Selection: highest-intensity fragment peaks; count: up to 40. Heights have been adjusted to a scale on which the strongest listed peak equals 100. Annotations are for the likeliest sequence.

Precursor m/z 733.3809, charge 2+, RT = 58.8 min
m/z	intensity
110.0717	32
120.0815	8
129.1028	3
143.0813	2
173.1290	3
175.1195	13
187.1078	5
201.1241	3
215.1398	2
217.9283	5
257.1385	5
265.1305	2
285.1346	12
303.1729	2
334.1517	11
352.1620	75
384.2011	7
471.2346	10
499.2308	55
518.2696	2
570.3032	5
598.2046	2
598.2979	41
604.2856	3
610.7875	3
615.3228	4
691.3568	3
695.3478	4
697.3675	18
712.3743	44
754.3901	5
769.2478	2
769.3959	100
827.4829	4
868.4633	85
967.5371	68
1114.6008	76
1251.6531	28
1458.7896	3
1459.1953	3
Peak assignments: y1 +R at 175.1195, y5 at 518.2696, y6 +P at 615.3228, y7 +P at 712.3743, y8 +G at 769.3959, y9 +V at 868.4633, y10 +V at 967.5371, y11 +F at 1114.6008, y12 +H at 1251.6531, b3 +DVH at 352.1620, b4 +F at 499.2308, b5 +V at 598.2979, b6 +V at 697.3675, b7 +G at 754.3901, y7-NH3 at 695.3478, b3-H2O at 334.1517, a2 at 187.1078, a4 at 471.2346, a5 at 570.3032, int HF-CO at 257.1385, int HF at 285.1346, int VHF at 384.2011, imm(H) at 110.0717, imm(F) at 120.0815
Rank 1: DVHFVVGPPGGTQR, probability 0.99
Modified residues: none
Elemental formula: C65H100N20O19
Calculated monoisotopic mass: 1464.7474 Da
Error: -0.1 ppm
Bonds covered: 9 of 13
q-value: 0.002
Protein match: BTB/POZ domain-containing protein 3 (BTBD3, Q9Y2F9)
Location: 121-134
Residues the ladder does not order: D1-V2, G10-Q13

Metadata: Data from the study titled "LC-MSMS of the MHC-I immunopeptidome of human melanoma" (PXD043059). Taxonomy: Homo sapiens. The sample: extract: MHC class I immunoprecipitated peptides. The peptides were not produced by a protease digestion step. The mass spectrometer was orbitrap.